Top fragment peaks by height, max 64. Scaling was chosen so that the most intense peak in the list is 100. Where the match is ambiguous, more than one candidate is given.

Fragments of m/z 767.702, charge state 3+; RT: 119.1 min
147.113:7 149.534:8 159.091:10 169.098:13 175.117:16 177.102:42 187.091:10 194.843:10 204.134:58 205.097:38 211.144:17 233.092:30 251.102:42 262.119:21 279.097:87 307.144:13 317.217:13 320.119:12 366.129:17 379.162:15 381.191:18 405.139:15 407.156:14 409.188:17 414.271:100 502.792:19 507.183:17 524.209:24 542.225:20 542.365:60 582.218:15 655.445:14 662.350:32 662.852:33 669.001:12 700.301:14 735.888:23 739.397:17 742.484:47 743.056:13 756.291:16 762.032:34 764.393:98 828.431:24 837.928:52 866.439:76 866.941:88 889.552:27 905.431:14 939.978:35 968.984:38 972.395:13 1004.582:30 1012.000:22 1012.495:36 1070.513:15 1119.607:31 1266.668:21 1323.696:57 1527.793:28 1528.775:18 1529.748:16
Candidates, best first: unassigned
Observed mass: 2300.084 Da

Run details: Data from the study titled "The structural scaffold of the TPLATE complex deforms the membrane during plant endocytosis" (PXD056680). The sample originates from Arabidopsis thaliana. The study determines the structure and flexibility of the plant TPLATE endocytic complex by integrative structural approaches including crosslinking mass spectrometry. The proteins were cleaved with trypsin.